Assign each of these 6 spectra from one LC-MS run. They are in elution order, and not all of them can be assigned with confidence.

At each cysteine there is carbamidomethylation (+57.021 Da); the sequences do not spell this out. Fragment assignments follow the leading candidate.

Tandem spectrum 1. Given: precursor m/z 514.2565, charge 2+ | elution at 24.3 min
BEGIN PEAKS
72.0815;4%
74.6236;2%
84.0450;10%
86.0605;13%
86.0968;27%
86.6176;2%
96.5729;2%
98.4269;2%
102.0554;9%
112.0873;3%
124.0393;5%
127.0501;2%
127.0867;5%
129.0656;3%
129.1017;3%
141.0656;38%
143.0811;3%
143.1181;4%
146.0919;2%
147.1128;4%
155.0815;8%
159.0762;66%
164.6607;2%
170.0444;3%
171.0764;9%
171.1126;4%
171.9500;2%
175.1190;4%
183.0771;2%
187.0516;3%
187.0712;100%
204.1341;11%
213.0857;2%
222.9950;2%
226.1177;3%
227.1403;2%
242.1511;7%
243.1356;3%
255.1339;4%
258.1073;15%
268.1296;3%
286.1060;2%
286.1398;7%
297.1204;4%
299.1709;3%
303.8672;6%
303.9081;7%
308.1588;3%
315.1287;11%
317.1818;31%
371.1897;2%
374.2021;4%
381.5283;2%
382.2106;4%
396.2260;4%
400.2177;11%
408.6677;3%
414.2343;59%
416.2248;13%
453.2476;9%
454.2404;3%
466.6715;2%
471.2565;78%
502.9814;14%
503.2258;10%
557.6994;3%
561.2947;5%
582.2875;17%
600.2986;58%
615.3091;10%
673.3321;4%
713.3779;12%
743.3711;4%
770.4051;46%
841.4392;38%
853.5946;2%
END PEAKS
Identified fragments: 84.0450 = imm(E-H2O) | 86.0968 = imm(L/I) | 102.0554 = imm(E) | 127.0867 = int. GP-CO | 129.0656 = int. AG | 129.1017 = y1-H2O | 143.0811 = int. P[+15.9949]G-CO | 143.1181 = int. GL-CO | 147.1128 = y1 | 155.0815 = int. GP | 159.0762 = a2 | 171.0764 = int. P[+15.9949]G | 171.1126 = int. GL | 187.0712 = b2 | 204.1341 = y2 | 242.1511 = int. AGL | 243.1356 = int. LE | 258.1073 = b3 | 268.1296 = int. GPP[+15.9949] | 297.1204 = b4-H2O | 299.1709 = y3-H2O | 315.1287 = b4 | 317.1818 = y3 | 371.1897 = int. EAGL | 396.2260 = y4-H2O | 414.2343 = y4 | 471.2565 = y5 | 582.2875 = y6-H2O | 600.2986 = y6 | 713.3779 = y7 | 770.4051 = y8 | 841.4392 = y9
Candidates: {"GEAGLEGPP[+15.9949]GK": "75%"}

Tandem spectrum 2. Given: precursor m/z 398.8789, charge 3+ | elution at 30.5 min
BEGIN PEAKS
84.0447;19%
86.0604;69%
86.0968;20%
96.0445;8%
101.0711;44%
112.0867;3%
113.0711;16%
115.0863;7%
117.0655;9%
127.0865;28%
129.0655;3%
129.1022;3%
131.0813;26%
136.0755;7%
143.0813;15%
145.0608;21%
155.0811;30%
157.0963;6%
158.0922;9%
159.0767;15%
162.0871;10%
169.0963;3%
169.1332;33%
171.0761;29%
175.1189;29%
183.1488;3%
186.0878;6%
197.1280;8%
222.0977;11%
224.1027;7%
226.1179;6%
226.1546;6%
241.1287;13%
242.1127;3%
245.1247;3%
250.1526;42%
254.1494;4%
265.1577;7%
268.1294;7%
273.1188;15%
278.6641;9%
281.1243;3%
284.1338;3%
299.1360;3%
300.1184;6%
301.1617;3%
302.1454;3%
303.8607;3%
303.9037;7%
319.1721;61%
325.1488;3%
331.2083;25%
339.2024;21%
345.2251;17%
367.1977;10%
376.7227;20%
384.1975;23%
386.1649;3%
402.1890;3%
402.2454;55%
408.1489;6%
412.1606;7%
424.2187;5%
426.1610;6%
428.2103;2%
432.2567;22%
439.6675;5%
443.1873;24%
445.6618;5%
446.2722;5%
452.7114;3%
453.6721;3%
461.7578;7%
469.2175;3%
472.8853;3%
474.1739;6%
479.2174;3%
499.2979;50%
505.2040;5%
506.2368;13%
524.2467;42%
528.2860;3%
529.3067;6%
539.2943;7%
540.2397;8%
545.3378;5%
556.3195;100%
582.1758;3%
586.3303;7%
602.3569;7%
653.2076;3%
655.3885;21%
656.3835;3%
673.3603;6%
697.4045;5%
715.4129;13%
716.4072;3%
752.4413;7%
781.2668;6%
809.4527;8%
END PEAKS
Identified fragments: 84.0447 = imm(Q-NH3) | 101.0711 = imm(Q) | 112.0867 = imm(R-NH3) | 117.0655 = a2 | 145.0608 = b2 | 158.0922 = y1-NH3 | 175.1189 = y1 | 226.1179 = int. GPA | 245.1247 = a3 | 250.1526 = y5 2+ | 254.1494 = int. GPV | 268.1294 = int. P[+15.9949]GP | 273.1188 = b3 | 278.6641 = y6 2+ | 299.1360 = int. GQP[+15.9949] | 331.2083 = y3 | 367.1977 = int. P[+15.9949]GPV | 376.7227 = y8 2+ | 386.1649 = b4 | 402.2454 = y4 | 424.2187 = int. P[+15.9949]GPVG | 426.1610 = b5-NH3 | 443.1873 = b5 | 461.7578 = y10 2+ | 499.2979 = y5 | 539.2943 = y6-NH3 | 540.2397 = b6 | 556.3195 = y6 | 655.3885 = y7 | 752.4413 = y8
Candidates: {"SGQP[+15.9949]GPVGPAGVR": "90%"}
Modified residues: oxidation on P4; Elemental formula: C50H83N17O17; Calculated monoisotopic mass: 1193.6153 Da; Explained intensity: 43%; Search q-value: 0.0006; Source protein: Collagen alpha-2(I) chain (Col1a2, Q01149)

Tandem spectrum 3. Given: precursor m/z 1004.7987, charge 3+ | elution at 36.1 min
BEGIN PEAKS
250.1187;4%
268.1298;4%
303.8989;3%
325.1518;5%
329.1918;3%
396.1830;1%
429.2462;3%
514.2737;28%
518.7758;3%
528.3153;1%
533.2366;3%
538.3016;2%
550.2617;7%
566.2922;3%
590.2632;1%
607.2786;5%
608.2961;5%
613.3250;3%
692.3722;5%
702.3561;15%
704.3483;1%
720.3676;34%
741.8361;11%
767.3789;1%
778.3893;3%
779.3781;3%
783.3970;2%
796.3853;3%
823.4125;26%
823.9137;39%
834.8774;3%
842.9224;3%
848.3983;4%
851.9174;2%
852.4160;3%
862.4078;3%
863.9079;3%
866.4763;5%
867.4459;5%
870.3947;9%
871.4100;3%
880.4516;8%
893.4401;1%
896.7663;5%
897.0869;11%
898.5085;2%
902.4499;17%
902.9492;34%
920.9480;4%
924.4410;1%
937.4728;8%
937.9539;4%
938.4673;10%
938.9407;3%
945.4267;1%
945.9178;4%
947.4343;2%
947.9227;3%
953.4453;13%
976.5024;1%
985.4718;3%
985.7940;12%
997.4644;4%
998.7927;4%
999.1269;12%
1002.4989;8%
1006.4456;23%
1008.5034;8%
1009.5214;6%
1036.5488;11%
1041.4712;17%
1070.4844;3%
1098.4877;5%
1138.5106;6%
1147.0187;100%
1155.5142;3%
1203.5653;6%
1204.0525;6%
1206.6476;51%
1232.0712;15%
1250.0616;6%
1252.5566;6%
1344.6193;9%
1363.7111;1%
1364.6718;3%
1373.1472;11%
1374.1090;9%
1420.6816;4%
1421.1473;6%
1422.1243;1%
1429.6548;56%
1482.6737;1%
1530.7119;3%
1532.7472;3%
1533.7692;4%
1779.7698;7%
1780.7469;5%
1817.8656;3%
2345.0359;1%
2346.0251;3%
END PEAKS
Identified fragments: 250.1187 = b3-H2O | 268.1298 = b3 | 325.1518 = b4 | 329.1918 = y3 | 514.2737 = y5 | 533.2366 = b6-NH3 | 550.2617 = b6 | 566.2922 = int. P[+15.9949]GPQGL | 590.2632 = b7-NH3 | 607.2786 = b7 | 692.3722 = a8 | 702.3561 = b8-H2O | 720.3676 = b8 | 741.8361 = y15 2+ | 834.8774 = y17 2+ | 870.3947 = y9 | 953.4453 = y30 3+ | 985.4718 = b11-NH3 | 985.7940 = y31 3+ | 998.7927 = p-H2O 3+ | 999.1269 = p-NH3 3+ | 1002.4989 = b11 | 1006.4456 = b22-NH3 2+ | 1041.4712 = y11 | 1098.4877 = y23 2+ | 1138.5106 = y24-NH3 2+ | 1147.0187 = y24 2+ | 1203.5653 = y25 2+ | 1232.0712 = y26 2+ | 1250.0616 = b27 2+ | 1344.6193 = y28 2+ | 1373.1472 = y29 2+ | 1421.1473 = y30-NH3 2+ | 1429.6548 = y30 2+ | 1482.6737 = y15 | 1530.7119 = b17
Candidates: {"GPP[+15.9949]GPQGLPGQP[+15.9949]GTAGEP[+15.9949]GRDGNPGSDGQPGR": "40%"}

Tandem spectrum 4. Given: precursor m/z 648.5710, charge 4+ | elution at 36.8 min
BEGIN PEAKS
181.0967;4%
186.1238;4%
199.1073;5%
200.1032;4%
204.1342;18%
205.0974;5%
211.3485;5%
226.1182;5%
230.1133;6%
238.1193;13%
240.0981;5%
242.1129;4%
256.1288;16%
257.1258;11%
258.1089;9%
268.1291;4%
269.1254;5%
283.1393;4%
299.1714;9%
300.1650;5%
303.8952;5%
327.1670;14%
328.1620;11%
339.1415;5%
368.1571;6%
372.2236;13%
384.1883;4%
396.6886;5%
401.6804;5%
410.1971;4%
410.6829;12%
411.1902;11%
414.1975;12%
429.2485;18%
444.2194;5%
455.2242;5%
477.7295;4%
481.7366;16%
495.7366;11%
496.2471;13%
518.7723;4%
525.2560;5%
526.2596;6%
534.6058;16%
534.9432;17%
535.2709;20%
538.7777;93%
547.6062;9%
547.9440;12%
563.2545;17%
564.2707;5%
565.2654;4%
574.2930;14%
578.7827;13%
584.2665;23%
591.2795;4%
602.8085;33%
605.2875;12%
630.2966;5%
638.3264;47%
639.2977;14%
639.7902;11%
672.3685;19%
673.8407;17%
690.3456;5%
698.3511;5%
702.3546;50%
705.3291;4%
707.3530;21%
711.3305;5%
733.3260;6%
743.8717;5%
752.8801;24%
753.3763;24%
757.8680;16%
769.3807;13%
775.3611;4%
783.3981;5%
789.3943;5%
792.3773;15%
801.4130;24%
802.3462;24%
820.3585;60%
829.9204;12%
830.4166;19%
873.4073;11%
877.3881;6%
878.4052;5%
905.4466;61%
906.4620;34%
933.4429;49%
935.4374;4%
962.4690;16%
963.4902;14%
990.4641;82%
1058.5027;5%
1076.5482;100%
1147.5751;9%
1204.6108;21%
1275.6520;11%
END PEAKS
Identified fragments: 181.0967 = int. PT-H2O | 186.1238 = y2-H2O | 199.1073 = int. PT | 200.1032 = int. GAA | 204.1342 = y2 | 226.1182 = int. GPA | 230.1133 = int. TGA | 238.1193 = int. GPT-H2O | 240.0981 = int. P[+15.9949]GS-H2O | 242.1129 = int. GAP[+15.9949] | 256.1288 = int. GPT | 257.1258 = int. GAAG | 258.1089 = int. P[+15.9949]GS | 268.1291 = int. P[+15.9949]GP | 283.1393 = int. GPAG | 299.1714 = y7-H2O 2+ | 327.1670 = int. PTGA | 372.2236 = y4 | 401.6804 = b8-H2O 2+ | 410.6829 = b8 2+ | 429.2485 = y5 | 455.2242 = int. PTGAAG | 495.7366 = b10 2+ | 534.6058 = y19 3+ | 534.9432 = y19 3+ iso1 | 538.7777 = y12 2+ | 563.2545 = b5 | 574.2930 = y13 2+ | 602.8085 = y14 2+ | 638.3264 = y15 2+ | 672.3685 = y8 | 673.8407 = y16 2+ | 702.3546 = y17 2+ | 705.3291 = a7 | 733.3260 = b7 | 743.8717 = y18-H2O 2+ | 752.8801 = y18 2+ | 753.3763 = y18 2+ iso1 | 801.4130 = y19 2+ | 802.3462 = b8-H2O | 820.3585 = b8 | 829.9204 = y20 2+ | 830.4166 = y20 2+ iso1 | 905.4466 = a9 | 933.4429 = b9 | 962.4690 = a10 | 963.4902 = y11 | 990.4641 = b10 | 1076.5482 = y12 | 1147.5751 = y13 | 1204.6108 = y14 | 1275.6520 = y15
Candidates: {"GERGYP[+15.9949]GSIGPTGAAGAP[+15.9949]GPHGSVGPAGK": "70%"}

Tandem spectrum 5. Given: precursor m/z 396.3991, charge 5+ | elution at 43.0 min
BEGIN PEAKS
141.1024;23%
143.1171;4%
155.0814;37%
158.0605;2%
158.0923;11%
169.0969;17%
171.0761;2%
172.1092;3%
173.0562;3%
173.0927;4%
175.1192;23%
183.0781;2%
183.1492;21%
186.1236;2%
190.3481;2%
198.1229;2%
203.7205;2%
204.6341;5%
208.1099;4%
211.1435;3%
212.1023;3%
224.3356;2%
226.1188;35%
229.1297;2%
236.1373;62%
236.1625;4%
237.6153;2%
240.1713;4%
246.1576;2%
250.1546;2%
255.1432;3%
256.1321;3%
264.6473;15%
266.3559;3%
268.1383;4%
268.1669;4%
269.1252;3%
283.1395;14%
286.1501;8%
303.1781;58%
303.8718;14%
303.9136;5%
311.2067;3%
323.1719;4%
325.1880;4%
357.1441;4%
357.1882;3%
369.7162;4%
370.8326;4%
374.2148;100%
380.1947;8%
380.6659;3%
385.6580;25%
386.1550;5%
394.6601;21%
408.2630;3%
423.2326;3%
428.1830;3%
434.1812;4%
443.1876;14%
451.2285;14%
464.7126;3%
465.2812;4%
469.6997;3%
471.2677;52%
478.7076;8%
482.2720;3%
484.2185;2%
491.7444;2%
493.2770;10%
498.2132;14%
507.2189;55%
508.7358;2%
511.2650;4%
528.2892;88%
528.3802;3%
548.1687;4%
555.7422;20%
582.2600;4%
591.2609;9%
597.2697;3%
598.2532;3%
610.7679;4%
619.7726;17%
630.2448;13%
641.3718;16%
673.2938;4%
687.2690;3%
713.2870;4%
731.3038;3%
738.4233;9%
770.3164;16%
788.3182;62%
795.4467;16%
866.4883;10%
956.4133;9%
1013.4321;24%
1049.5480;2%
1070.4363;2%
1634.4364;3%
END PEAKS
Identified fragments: 141.1024 = int. PA-CO | 155.0814 = int. GP | 158.0923 = y1-NH3 | 169.0969 = int. PA | 173.0562 = b2 | 175.1192 = y1 | 183.1492 = int. PI-CO | 211.1435 = int. PI | 226.1188 = int. GPA | 229.1297 = y2-NH3 | 236.1373 = y5 2+ | 246.1576 = y2 | 256.1321 = y6-NH3 2+ | 264.6473 = y6 2+ | 268.1669 = int. GPI | 283.1395 = int. GPAG | 286.1501 = y3-NH3 | 303.1781 = y3 | 323.1719 = int. PAGP | 325.1880 = int. GPIG | 357.1441 = b7-H2O 2+ | 357.1882 = y4-NH3 | 369.7162 = y8 2+ | 374.2148 = y4 | 385.6580 = b8-H2O 2+ | 386.1550 = b8-NH3 2+ | 394.6601 = b8 2+ | 434.1812 = b9-H2O 2+ | 443.1876 = b9 2+ | 451.2285 = int. PAGPAG | 469.6997 = b10-H2O 2+ | 471.2677 = y5 | 478.7076 = b10 2+ | 482.2720 = y11 2+ | 493.2770 = int. PAGPIG | 498.2132 = b11-H2O 2+ | 507.2189 = b11 2+ | 511.2650 = y6-NH3 | 528.2892 = y6 | 555.7422 = b12 2+ | 582.2600 = b13-H2O 2+ | 591.2609 = b13 2+ | 610.7679 = b14-H2O 2+ | 619.7726 = b14 2+ | 630.2448 = b6 | 641.3718 = y7 | 713.2870 = b7-H2O | 731.3038 = b7 | 738.4233 = y8 | 770.3164 = b8-H2O | 788.3182 = b8 | 795.4467 = y9 | 866.4883 = y10 | 956.4133 = b10 | 1013.4321 = b11
Candidates: {"N[+0.9840]GDRGETGPAGPAGPIGPAGAR picked at isotope +2": "90%"}
Modified residues: deamidation on N1; Elemental formula: C81H130N28O30; Calculated monoisotopic mass: 1974.9508 Da; Explained intensity: 87%; Source protein: Collagen alpha-1(I) chain (Col1a1, P11087)

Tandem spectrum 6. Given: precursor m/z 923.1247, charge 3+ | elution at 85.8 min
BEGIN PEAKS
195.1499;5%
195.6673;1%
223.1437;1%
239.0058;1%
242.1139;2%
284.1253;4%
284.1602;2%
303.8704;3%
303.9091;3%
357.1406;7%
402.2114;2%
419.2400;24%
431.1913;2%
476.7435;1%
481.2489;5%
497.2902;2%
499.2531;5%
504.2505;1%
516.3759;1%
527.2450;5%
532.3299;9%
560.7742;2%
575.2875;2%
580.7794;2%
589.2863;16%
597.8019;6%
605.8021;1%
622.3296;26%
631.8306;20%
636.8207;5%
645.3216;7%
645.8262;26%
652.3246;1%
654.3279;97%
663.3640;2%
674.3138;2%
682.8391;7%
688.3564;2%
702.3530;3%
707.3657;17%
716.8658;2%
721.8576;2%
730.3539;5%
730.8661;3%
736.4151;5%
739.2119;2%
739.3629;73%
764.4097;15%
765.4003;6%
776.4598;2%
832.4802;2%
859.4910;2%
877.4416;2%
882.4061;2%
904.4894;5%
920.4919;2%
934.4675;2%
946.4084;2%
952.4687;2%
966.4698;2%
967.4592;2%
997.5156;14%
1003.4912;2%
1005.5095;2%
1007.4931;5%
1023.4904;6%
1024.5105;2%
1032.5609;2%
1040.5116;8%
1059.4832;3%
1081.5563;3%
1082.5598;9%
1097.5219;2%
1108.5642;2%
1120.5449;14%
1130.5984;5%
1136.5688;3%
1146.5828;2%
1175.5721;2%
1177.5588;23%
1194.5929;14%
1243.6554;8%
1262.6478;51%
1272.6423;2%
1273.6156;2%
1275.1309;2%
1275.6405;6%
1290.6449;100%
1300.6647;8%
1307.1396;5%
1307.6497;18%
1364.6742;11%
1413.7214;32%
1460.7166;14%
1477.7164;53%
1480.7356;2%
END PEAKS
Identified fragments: 242.1139 = int. P[+15.9949]GA | 284.1253 = int. P[+15.9949]GP[+15.9949] | 284.1602 = int. P[+15.9949]GL | 357.1406 = int. P[+15.9949]GAD | 402.2114 = y3-NH3 | 419.2400 = y3 | 481.2489 = b5 | 504.2505 = y8-NH3 2+ | 527.2450 = int. P[+15.9949]GADGL | 532.3299 = y4 | 560.7742 = b12 2+ | 580.7794 = b13-NH3 2+ | 589.2863 = b13 2+ | 597.8019 = y10 2+ | 622.3296 = y11-CH4SO 2+ | 636.8207 = b14-H2O 2+ | 645.3216 = y11-H2O 2+ | 645.8262 = b14 2+ | 654.3279 = y11 2+ | 663.3640 = y5 | 682.8391 = y12 2+ | 702.3530 = b15 2+ | 707.3657 = y13-CH4SO 2+ | 721.8576 = b16-H2O 2+ | 730.3539 = y13-H2O 2+ | 730.8661 = b16 2+ | 736.4151 = a8 | 739.3629 = y13 2+ | 764.4097 = b8 | 776.4598 = y6 | 859.4910 = y7-CH4SO | 877.4416 = b9 | 934.4675 = b10 | 1005.5095 = b11 | 1007.4931 = y8-NH3 | 1081.5563 = y9 | 1120.5449 = b12 | 1130.5984 = y10-CH4SO | 1177.5588 = b13 | 1194.5929 = y10 | 1243.6554 = y11-CH4SO | 1262.6478 = a14 | 1272.6423 = b14-H2O | 1273.6156 = b14-NH3 | 1290.6449 = b14 | 1300.6647 = y12-CH4SO | 1307.1396 = y25 2+ | 1307.6497 = y11 | 1364.6742 = y12 | 1413.7214 = y13-CH4SO | 1460.7166 = b16 | 1477.7164 = y13
Candidates: {"GPP[+15.9949]GRP[+15.9949]GLP[+15.9949]GADGLP[+15.9949]GP[+15.9949]P[+15.9949]GTM[+15.9949]LMLPFR": "70%"}

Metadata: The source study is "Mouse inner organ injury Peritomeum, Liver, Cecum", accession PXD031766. The biological material was derived from Mus musculus. Experimental condition: strain: C57BL/6J; genotype: wild type; material: peritoneum; site: distant wound; treatment: surface matrix labeling with NHS-biotin and distant injury; time: 24 hours post injury; extract: streptavidin pulldown of biotin-labeled matrix. Digestion of the proteins employed trypsin. The mass spectrometer used was Q Exactive HF, with HCD as the fragmentation method.